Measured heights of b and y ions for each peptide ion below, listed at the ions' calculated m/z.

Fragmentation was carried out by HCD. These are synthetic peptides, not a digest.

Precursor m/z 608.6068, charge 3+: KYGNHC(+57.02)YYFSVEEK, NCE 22
147.113 160 y1+
276.155 290 y2+
300.648 100 b5++
380.663 320 b6++
405.198 60 y3+
462.195 400 b7++
504.266 60 y4+
543.727 420 b8++
591.298 310 y5+
600.289 549 b5+
612.766 190 y9++
617.261 130 b9++
660.777 80 b10++
681.295 50 y10++
738.367 500 y6+
760.320 40 b6+
766.827 350 y12++
839.354 130 b13++
848.359 999 y13++
901.430 410 y7+
923.383 60 b7+
1064.494 240 y8+

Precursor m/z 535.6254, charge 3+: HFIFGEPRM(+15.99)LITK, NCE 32
147.113 450 y1+
248.160 539 y2+
285.135 999 b2+
361.245 40 y3+
398.219 260 b3+
437.763 759 y7++
492.756 50 b8++
502.284 30 y8++
530.795 50 y9++
545.287 100 b4+
566.274 220 b9++
602.309 120 b5+
604.329 230 y10++
622.816 340 b10++
660.871 539 y11++
679.358 190 b11++
729.882 40 b12++
731.351 320 b6+
734.405 420 y12++
874.518 80 y7+
1060.582 60 y9+
1207.650 50 y10+

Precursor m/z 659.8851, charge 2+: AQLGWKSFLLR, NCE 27
175.119 200 y1+
200.103 899 b2+
313.187 200 b3+
370.208 100 b4+
503.795 300 y8++
556.288 100 b5+
560.337 999 y9++
624.367 200 y10++
635.388 500 y5+
763.482 500 y6+
949.562 300 y7+
1006.583 799 y8+
1119.667 599 y9+

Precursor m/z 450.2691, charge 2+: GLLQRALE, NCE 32
148.060 230 y1+
171.113 180 b2+
261.145 60 y2+
284.682 30 b5++
365.216 50 y6++
488.283 190 y4+
568.357 100 b5+
616.341 659 y5+
639.394 150 b6+
729.425 999 y6+
752.478 100 b7+